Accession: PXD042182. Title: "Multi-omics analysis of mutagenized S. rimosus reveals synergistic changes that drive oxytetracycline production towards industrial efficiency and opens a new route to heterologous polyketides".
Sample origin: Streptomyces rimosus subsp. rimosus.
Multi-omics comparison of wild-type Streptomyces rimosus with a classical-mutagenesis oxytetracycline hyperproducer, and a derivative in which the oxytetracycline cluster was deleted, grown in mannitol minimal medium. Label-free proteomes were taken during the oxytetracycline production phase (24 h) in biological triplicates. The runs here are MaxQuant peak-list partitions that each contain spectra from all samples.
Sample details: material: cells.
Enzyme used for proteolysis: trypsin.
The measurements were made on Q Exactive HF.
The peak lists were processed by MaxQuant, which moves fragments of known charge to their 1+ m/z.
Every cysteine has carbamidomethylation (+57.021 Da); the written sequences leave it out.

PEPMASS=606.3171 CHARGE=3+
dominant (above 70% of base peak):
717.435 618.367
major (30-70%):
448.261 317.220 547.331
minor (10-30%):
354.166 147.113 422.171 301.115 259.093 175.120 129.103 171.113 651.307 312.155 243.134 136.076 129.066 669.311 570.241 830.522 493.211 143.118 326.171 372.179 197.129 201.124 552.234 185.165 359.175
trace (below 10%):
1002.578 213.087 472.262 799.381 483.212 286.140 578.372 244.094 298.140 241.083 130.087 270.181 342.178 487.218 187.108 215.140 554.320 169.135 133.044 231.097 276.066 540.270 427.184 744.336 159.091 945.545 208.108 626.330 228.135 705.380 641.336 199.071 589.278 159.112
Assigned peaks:
y1: 147.113
y3: 317.220
y3(2+): 159.112
y4: 448.261
y5: 547.331
y6: 618.367
y7: 717.435
y8: 830.522
y9: 945.545
y10: 1002.578
b2: 259.093
b3: 372.179
b7: 744.336
y1-18: 129.103
y1-17: 130.087
b2-18: 241.083
b3-18: 354.166
b4-18: 483.212
b5-18: 570.241
b6-18: 669.311
a2: 231.097
internal-GA: 129.066
internal-VA-28: 143.118
internal-VA: 171.113
internal-SV: 187.108
internal-EI-28: 215.140
internal-VGA: 228.135
internal-EI: 243.134
internal-AGD: 244.094
internal-VAV: 270.181
internal-GDI: 286.140
internal-GAGD: 301.115
internal-AVMG: 359.175
Best match: EEIESVGAGDIVAVMGLK
Estimated confidence: 99%
Modified residues: none
Chemical formula: C78H133N19O28S
Theoretical neutral mass: 1815.9288 Da
Bond coverage: 12 of 17
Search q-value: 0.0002
From protein: Elongation factor G (fusA1, A0ABY3Z3I9)
Location: 377-394
Observed mass: 1815.929 Da